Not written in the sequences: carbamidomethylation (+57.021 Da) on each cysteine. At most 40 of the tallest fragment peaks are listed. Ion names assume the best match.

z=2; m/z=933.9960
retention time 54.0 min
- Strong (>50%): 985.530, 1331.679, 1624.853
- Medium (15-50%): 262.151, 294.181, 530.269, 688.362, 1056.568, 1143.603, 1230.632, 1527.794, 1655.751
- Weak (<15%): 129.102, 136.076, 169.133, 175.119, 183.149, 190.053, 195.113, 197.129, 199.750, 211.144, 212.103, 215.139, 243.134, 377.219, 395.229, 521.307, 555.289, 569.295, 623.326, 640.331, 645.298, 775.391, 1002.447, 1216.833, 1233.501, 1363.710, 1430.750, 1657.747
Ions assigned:
- internal PV-CO, 169.133
- y1, 175.119
- internal PL-CO, 183.149
- internal PP, 195.113
- internal PV, 197.129
- internal PL, 211.144
- a2, 215.139
- b2, 243.134
- y2, 262.151
- internal PPV, 294.181
- internal PPVT, 395.229
- internal PPVTSS, 569.295
- y6, 688.362
- y7, 775.391
- y9, 985.530
- y10, 1056.568
- y11, 1143.603
- y12, 1230.632
- y13, 1331.679
- y14, 1430.750
- y15, 1527.794
- y16, 1624.853
Best match: LEPPVTSSAPLSPLTDSR (confidence 99%)
Theoretical neutral mass: 1865.9735 Da
Matched intensity: 77%
Organism: Schistosoma mansoni
Order taken from the database: L1-E2, P10-L11, P13-D16

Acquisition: Sample species: Schistosoma mansoni. Sample conditions: material: esophageal fragment; time: adult, 45 days after mouse infection. The digestion used trypsin.